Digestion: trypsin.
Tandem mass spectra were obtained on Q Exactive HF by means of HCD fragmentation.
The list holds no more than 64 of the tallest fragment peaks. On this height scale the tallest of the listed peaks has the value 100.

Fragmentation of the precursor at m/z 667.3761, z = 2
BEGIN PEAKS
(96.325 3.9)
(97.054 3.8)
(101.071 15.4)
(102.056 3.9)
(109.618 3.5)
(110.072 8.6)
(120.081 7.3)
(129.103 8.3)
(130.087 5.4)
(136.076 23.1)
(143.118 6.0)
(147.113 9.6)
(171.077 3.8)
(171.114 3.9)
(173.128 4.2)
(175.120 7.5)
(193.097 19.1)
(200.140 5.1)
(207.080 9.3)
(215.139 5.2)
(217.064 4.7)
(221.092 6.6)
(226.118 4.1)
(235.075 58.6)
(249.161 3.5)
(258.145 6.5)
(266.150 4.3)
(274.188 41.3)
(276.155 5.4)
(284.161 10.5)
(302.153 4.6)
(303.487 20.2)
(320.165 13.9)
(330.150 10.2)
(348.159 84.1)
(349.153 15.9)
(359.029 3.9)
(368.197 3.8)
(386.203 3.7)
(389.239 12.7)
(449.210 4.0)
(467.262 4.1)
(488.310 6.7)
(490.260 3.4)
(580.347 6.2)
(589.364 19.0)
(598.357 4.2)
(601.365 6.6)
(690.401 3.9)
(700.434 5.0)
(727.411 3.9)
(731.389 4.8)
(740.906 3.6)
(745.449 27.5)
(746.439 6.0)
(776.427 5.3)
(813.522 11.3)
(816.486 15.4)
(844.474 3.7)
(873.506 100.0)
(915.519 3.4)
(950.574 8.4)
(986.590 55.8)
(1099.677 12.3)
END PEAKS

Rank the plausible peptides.
M[Oxidation]SLLGAGVTVLEK
Probability correct: 0.99

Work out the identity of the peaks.
147.11: y1 | 276.16: y2 | 389.24: y3 | 488.31: y4 | 589.36: y5 | 745.45: y7 | 816.49: y8 | 873.51: y9 | 986.59: y10 | 1099.68: y11 | 235.08: b2 | 348.16: b3 | 129.10: y1-H2O | 130.09: y1-NH3 | 258.15: y2-H2O | 171.08: b2-CH4SO | 217.06: b2-H2O | 284.16: b3-CH4SO | 330.15: b3-H2O | 207.08: a2 | 320.17: a3 | 143.12: LG-CO internal | 171.11: LG internal | 102.06: imm E
Probable second peptide in the scan: GYQVATGGTDVHLVLVDVR, charge 3, m/z 667.03; its peaks: 175.12: y1 | 221.09: b2 | 274.19: y2 | 349.15: b3 | 601.37: y5 | 700.43: y6 | 813.52: y7 | 950.57: y8